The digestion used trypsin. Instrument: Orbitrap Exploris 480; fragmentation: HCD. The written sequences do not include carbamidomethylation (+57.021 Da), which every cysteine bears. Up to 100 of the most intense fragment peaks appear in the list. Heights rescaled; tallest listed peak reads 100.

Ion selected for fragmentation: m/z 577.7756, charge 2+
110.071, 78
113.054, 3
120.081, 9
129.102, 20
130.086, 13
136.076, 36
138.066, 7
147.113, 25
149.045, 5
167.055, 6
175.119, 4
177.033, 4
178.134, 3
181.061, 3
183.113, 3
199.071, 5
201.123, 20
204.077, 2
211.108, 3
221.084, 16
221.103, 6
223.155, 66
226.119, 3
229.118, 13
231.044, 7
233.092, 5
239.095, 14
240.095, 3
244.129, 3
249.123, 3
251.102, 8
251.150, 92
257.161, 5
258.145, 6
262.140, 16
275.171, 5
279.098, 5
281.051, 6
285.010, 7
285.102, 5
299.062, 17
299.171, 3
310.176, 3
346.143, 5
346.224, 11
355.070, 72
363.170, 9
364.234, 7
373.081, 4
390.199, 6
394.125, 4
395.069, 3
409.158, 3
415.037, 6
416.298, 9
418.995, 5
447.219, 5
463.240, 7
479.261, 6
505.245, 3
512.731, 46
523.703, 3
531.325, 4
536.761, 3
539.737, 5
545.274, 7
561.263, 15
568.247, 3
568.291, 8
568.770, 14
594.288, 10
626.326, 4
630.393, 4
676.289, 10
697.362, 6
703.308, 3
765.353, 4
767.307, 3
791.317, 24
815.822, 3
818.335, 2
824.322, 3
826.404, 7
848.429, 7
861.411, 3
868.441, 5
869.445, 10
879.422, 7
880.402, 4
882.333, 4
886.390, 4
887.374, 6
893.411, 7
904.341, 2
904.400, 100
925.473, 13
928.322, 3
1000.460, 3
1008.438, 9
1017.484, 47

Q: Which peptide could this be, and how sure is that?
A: HLLDDNGQDK
Confidence: firm

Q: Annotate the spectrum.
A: {"147.113": "y1 +K", "262.140": "y2 +D", "390.199": "y3 +Q", "447.219": "y4 +G", "561.263": "y5 +N", "676.289": "y6 +D", "791.317": "y7 +D", "904.400": "y8 +L", "1017.484": "y9 +L", "251.150": "b2 +HL", "364.234": "b3 +L", "479.261": "b4 +D", "594.288": "b5 +D", "765.353": "b7 +NG", "893.411": "b8 +Q", "1008.438": "b9 +D", "129.102": "y1-H2O", "130.086": "y1-NH3", "244.129": "y2-H2O", "886.390": "y8-H2O", "887.374": "y8-NH3", "1000.460": "y9-NH3", "346.224": "b3-H2O", "223.155": "a2", "568.770": "parent-H2O++", "201.123": "internal-LD-CO", "229.118": "internal-LD", "110.071": "imm H"}